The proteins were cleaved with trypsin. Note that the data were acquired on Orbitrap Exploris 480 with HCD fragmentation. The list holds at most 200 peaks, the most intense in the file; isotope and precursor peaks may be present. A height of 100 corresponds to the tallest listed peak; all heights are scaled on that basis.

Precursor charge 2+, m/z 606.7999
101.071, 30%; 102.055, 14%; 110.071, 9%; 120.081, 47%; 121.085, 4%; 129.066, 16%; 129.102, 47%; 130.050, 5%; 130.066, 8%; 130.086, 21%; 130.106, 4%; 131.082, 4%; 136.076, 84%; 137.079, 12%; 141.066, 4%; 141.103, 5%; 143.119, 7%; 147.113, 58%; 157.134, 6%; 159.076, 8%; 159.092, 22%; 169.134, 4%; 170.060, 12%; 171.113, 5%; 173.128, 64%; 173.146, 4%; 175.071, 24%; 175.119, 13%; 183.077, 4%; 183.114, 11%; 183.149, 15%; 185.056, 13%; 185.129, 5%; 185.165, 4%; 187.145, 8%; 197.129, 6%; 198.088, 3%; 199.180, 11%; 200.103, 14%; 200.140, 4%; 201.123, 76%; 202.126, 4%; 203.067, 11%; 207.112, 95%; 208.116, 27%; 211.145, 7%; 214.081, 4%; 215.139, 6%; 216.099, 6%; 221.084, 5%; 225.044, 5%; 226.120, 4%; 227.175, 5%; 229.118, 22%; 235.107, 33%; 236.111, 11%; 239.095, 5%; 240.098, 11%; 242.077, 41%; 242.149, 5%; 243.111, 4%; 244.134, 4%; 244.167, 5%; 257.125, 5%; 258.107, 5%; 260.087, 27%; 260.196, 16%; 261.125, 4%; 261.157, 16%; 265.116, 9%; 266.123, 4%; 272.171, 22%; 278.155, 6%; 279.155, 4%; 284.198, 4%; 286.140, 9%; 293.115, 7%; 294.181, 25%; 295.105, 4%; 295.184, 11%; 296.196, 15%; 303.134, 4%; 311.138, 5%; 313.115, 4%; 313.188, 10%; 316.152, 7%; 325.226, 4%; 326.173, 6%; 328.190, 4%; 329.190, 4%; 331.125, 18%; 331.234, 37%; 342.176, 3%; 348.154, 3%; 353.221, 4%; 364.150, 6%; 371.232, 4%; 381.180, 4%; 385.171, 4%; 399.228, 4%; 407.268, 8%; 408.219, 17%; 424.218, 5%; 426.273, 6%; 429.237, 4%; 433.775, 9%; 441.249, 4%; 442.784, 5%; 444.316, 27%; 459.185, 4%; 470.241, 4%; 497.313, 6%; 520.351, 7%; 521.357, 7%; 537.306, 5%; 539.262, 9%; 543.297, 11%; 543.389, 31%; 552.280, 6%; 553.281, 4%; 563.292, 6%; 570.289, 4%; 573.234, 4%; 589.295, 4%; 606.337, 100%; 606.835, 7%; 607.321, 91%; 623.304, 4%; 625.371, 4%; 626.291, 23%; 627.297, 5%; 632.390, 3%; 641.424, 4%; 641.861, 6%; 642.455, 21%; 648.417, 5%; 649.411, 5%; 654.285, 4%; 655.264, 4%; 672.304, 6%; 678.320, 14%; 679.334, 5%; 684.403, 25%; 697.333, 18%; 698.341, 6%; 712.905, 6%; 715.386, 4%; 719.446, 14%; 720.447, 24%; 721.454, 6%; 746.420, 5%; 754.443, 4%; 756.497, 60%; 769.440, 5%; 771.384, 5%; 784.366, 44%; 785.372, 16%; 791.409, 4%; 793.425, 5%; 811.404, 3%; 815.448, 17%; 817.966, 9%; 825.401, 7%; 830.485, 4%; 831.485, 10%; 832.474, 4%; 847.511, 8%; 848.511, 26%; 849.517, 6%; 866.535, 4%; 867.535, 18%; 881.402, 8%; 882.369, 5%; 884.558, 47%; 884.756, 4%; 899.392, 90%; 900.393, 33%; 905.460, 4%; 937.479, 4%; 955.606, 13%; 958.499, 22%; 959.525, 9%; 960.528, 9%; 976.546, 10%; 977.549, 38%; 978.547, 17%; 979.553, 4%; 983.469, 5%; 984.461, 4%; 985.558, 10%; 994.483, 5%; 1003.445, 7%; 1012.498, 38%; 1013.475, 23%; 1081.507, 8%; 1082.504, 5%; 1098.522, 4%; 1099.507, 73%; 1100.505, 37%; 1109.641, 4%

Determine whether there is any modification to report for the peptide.
None.

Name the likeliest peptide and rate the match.
ISIDSASMFNK [confident, 99%]

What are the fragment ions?
120.081 [immonium F] | 121.085 [immonium F+i] | 129.102 [y1-18] | 130.086 [y1-17] | 147.113 [y1] | 173.128 [a2] | 183.114 [b2-18] | 201.123 [b2] | 202.126 [b2+i] | 261.157 [y2] | 296.196 [b3-18] | 316.152 [internal SID] | 429.237 [b4] | 539.262 [y4] | 626.291 [y5] | 627.297 [y5+i] | 697.333 [y6] | 698.341 [y6+i] | 784.366 [y7] | 785.372 [y7+i] | 882.369 [y8-17] | 899.392 [y8] | 900.393 [y8+i] | 1099.507 [y10] | 1100.505 [y10+i]
Further peaks fit a co-eluting peptide: AYEQAQLIFK/2 at m/z 605.83, with 235.107 [b2] | 294.181 [y2] | 364.150 [b3] | 407.268 [y3] | 520.351 [y4] | 719.446 [y6] | 976.546 [y8]